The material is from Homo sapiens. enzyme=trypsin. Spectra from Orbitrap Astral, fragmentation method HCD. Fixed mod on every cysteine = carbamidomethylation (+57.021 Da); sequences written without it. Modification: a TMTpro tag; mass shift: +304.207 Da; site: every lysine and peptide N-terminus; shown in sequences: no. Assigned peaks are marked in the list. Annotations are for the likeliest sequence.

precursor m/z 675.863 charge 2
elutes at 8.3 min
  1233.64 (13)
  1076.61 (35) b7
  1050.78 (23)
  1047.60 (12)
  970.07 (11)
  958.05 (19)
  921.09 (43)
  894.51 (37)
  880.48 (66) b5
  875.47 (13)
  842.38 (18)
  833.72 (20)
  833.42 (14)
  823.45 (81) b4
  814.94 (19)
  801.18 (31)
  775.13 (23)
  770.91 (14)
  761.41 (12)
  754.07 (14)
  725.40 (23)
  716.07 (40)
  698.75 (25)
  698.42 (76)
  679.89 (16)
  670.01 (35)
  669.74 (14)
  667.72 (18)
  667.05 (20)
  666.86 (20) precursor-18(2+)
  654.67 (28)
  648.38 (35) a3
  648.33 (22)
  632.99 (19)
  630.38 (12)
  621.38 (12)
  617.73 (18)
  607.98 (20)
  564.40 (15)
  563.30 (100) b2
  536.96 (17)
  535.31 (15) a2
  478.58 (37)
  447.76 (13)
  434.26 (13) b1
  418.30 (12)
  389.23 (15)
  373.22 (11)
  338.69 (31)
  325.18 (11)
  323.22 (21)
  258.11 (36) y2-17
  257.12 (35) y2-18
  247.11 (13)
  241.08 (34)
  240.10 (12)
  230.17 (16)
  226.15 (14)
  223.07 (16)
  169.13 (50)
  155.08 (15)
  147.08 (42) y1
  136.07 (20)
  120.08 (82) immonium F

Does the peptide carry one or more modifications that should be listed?
None to report.

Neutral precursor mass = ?
The calculation (m/z − 1.00728) × 2 returns 1349.711 Da.

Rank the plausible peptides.
1. EEIFGPVQQ 0.99

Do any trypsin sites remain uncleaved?
None present.